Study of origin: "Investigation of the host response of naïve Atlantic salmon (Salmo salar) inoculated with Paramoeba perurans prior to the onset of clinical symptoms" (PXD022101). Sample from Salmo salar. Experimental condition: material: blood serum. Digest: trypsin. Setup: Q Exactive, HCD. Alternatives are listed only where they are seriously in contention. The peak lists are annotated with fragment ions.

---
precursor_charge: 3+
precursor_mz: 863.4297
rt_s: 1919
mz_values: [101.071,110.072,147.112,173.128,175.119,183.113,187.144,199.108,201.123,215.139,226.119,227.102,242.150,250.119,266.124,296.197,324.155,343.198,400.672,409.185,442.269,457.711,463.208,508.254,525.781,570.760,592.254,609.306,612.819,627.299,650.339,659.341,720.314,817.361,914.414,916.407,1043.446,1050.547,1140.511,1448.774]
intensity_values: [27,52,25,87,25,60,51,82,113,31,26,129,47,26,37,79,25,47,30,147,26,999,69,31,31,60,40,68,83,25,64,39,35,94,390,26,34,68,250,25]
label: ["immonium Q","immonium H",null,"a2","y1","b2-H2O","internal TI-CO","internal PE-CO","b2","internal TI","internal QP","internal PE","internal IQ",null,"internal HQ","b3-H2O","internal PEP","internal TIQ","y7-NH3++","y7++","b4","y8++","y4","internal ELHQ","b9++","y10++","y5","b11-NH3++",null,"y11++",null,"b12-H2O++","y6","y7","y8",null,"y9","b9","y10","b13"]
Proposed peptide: VTIQTELHQPSTLPEPPQEGAC[Carbamidomethyl]R (high)
Monoisotopic mass: 2587.2701 Da
Error: -1.1 ppm
Bond coverage: 12 of 22
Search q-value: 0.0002
Protein: Fibronectin (LOC106593628, A0ABM3D587)
Protein positions: 294-316